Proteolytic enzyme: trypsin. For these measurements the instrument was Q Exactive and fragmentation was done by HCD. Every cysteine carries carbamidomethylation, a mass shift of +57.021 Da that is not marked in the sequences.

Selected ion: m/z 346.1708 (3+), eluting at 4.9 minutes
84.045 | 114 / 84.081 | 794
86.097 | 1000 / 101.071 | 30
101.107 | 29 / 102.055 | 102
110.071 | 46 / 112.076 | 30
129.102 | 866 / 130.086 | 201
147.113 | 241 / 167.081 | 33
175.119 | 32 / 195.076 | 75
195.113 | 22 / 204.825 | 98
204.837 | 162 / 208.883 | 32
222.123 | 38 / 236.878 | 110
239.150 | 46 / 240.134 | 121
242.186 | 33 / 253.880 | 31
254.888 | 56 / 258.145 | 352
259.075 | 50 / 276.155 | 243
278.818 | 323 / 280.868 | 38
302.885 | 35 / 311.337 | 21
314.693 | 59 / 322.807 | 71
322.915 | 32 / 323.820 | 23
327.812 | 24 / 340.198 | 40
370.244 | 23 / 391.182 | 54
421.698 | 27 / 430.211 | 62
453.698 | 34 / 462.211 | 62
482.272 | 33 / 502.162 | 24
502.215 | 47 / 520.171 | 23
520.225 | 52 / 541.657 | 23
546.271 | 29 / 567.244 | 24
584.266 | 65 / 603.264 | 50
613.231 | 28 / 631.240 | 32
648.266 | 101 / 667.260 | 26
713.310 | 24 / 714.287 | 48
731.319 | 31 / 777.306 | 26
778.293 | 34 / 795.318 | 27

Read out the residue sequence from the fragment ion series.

The precursor at m/z 346.1708, charge 3+, has a neutral mass of 1035.491 Da.

Reading from the C-terminal end, the y series starts at water plus a proton (19.018):
y1 147.113: +128.095 = K
y2 276.155: +129.042 = E
y3 391.182: +115.027 = D
y4 520.225: +129.043 = E
y5 667.260: +147.035 = M(+15.99)
y6 795.318: +128.058 = Q
Step from the last y ion to MH+: 241.18 = a mass that would fit K + L/I

b ladder (N-terminus first), start = proton (1.007):
b2 242.186: +241.179 = a mass that would fit K + L/I
b3 370.244: +128.058 = Q

Result: (241.179 Da)QM(ox)EDEK, incomplete where a mass is shown.

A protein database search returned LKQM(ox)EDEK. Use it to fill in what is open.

The gap of 241.179 is LK, calculated 241.179.
The whole peptide comes to 1035.491 Da, against 1035.491 measured.

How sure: 0.99
Marked peaks:
| m/z | ion |
|---|---|
| 147.113 | y1 |
| 276.155 | y2 |
| 391.182 | y3 |
| 520.225 | y4 |
| 667.260 | y5 |
| 795.318 | y6 |
| 462.211 | y7^2+ |
| 242.186 | b2 |
| 370.244 | b3 |
| 129.102 | y1-H2O |
| 130.086 | y1-NH3 |
| 258.145 | y2-H2O |
| 502.215 | y4-H2O |
| 603.264 | y5-CH4SO |
| 731.319 | y6-CH4SO |
| 777.306 | y6-H2O |
| 778.293 | y6-NH3 |
| 430.211 | y7-CH4SO^2+ |
| 453.698 | y7-NH3^2+ |
| 520.171 | internal QM(ox)ED |
| 84.045 | imm. E-H2O |
| 84.081 | imm. K-NH3 |
| 86.097 | imm. L/I |
| 101.071 | imm. Q |
| 101.107 | imm. K |
| 102.055 | imm. E |